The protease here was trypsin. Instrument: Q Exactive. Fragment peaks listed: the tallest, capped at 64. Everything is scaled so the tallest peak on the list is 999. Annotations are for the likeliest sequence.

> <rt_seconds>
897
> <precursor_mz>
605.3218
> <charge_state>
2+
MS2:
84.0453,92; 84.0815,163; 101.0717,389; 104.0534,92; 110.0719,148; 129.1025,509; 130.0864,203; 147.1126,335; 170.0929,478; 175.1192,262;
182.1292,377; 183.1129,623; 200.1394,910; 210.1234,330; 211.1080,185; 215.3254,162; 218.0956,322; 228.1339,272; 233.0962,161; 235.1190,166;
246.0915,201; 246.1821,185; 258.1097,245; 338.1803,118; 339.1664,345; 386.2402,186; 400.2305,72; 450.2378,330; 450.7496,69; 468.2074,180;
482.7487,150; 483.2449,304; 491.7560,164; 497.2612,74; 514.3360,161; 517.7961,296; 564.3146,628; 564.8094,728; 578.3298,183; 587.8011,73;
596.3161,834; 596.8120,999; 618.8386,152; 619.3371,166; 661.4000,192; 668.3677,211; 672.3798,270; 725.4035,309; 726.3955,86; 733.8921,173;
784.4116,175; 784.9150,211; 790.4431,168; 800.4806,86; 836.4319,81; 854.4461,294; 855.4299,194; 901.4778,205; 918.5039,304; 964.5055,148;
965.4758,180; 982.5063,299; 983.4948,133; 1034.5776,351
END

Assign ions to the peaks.
* 84.0453 = imm. E-H2O
* 84.0815 = imm. K-NH3
* 101.0717 = a1
* 104.0534 = imm. M
* 129.1025 = y1-H2O
* 130.0864 = y1-NH3
* 147.1126 = y1
* 200.1394 = a2
* 210.1234 = b2-H2O
* 211.1080 = b2-NH3
* 228.1339 = b2
* 246.1821 = y2
* 258.1097 = internal QE
* 338.1803 = b3-H2O
* 339.1664 = b3-NH3
* 386.2402 = y4-CH4SO
* 450.2378 = y4
* 468.2074 = b4-NH3
* 482.7487 = y8-H2O++
* 483.2449 = y8-NH3++
* 491.7560 = y8++
* 514.3360 = y5-CH4SO
* 578.3298 = y5
* 596.3161 = parent-H2O++
* 596.8120 = parent-NH3++
* 661.4000 = y6-CH4SO
* 725.4035 = y6
* 790.4431 = y7-CH4SO
* 836.4319 = y7-H2O
* 854.4461 = y7
* 918.5039 = y8-CH4SO
* 964.5055 = y8-H2O
* 965.4758 = y8-NH3
* 982.5063 = y8

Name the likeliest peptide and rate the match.
QVQEFKGM[+15.9949]VK (prob. 90%)

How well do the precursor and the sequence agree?
Using the theoretical m/z of 605.3184, one obtains an error of +5.5 ppm.

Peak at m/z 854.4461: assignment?
m/z 854.4461 is due to y7, that is, the last 7 residues (EFKGMVK), charge 1+.